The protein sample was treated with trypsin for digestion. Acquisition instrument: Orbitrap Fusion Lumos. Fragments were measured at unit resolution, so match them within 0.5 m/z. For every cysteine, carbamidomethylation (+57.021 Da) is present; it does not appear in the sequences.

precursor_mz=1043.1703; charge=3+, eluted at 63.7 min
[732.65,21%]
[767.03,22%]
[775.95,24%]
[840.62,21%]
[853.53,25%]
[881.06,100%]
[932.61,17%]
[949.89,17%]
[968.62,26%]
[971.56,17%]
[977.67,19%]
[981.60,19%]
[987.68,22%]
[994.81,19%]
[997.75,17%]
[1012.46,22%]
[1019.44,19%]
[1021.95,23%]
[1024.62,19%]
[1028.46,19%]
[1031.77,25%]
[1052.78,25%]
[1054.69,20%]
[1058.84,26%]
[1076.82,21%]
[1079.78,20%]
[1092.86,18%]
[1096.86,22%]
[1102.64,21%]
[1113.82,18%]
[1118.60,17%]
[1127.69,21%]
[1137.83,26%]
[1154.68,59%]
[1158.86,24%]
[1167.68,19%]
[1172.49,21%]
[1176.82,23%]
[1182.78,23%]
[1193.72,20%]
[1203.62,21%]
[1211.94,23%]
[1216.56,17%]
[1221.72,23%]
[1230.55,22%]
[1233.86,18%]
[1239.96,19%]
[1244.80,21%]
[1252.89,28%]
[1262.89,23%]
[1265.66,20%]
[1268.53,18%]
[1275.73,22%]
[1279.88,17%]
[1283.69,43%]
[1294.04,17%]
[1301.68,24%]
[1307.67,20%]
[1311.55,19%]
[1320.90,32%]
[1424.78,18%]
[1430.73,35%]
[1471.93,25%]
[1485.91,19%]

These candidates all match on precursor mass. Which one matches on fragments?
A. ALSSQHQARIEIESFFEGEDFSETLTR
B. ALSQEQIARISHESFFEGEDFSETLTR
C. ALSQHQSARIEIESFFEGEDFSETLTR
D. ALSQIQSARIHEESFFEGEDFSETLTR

Pick A, ALSSQHQARIEIESFFEGEDFSETLTR.

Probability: 0.99
Peaks accounted for: [(732.65, "b13^2"), (775.95, "b14^2"), (853.53, "y7"), (968.62, "y8"), (987.68, "b17^2"), (1154.68, "y10"), (1193.72, "a11"), (1211.94, "b21^2"), (1221.72, "b11"), (1252.89, "y21^2"), (1265.66, "y11-H2O"), (1283.69, "y11"), (1320.90, "y22^2"), (1430.73, "y12")]